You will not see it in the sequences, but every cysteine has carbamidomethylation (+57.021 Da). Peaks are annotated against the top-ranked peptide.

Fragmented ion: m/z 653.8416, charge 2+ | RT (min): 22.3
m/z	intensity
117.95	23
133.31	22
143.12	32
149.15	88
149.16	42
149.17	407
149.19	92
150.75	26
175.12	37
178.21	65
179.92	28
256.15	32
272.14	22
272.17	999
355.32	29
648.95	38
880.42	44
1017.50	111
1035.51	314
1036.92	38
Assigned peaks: y1 +R at 175.12; y2 +P at 272.17; y7 at 880.42; b9 at 1035.51; b9-H2O at 1017.50; a2 at 143.12
Sequences that fit:
1) GLQKDYSKDPR [90%]
Mods: none
Elemental formula: C56H91N17O19
Calculated mass: 1305.6677 Da
Neutral mass: 1305.669 Da

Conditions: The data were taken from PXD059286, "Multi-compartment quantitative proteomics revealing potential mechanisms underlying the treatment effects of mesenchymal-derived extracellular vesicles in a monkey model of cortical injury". Source organism: Macaca mulatta. The sample: material: depleted plasma; health: cortical injury of primary motor cortex; time: 14 days after injury (before second infusion). Enzyme used for proteolysis: trypsin. Precursors were fragmented using HCD; instrument: Orbitrap Fusion Lumos.